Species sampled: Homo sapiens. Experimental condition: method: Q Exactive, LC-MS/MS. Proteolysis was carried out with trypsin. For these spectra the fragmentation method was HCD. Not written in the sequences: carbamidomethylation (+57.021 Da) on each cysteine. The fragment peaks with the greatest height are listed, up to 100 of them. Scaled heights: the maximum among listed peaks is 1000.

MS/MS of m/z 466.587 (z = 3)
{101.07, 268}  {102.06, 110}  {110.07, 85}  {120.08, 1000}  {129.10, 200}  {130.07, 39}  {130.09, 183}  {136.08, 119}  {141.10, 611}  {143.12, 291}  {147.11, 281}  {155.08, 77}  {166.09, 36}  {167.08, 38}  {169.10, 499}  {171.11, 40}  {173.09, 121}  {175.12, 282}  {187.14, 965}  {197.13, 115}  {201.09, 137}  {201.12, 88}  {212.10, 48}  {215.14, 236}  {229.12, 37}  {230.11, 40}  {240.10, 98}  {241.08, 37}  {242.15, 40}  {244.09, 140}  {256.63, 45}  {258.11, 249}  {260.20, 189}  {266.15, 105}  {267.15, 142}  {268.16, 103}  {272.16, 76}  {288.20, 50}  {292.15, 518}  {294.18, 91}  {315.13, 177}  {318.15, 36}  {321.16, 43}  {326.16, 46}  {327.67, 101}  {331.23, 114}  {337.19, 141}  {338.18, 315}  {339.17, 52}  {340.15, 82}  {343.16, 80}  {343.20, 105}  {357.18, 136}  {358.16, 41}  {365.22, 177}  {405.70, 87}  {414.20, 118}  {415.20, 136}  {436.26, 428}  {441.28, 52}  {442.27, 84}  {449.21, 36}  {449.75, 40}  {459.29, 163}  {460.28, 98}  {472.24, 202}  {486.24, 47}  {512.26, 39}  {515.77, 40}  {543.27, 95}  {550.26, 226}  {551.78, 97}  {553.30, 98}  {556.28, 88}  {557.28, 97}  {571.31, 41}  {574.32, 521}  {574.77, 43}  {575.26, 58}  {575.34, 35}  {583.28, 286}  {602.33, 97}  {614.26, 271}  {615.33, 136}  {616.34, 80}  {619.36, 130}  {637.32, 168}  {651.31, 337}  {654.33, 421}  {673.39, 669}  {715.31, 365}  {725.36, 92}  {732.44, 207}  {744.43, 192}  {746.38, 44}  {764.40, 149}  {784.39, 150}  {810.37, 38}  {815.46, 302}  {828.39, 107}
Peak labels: y1 at 147.11; y2 at 260.20; y3 at 331.23; y4 at 459.29; y5 at 574.32; y6 at 673.39; y7 at 744.43; y8 at 815.46; y12^2 at 615.33; b2 at 169.10; b3 at 266.15; b4 at 337.19; b5 at 436.26; b6 at 583.28; b7 at 654.33; b8 at 725.36; y1-H2O at 129.10; y1-NH3 at 130.09; y4-H2O at 441.28; y4-NH3 at 442.27; a2 at 141.10; internal AAV at 242.15; internal PAV at 268.16; internal DQA at 315.13; internal AVM[Oxidation] at 318.15; internal VDQ at 343.16; internal AAVD at 357.18; internal PPAV at 365.22; internal AVDQ at 414.20; internal PAVM[Oxidation] at 415.20; internal PAVM[Oxidation]A at 486.24; internal PPAVM[Oxidation] at 512.26; internal PAVM[Oxidation]AA at 557.28; imm Q at 101.07
Proposed peptide: APPAVM[Oxidation]AAVDQALK
Match confidence: almost certain
Modified residues: oxidation on M6
Theoretical neutral mass: 1396.7384 Da
Intensity explained: 43%
Bonds covered: 12 of 13
Species: Homo sapiens
Measured neutral mass: 1396.739 Da
Order not shown by the fragments: A1-P2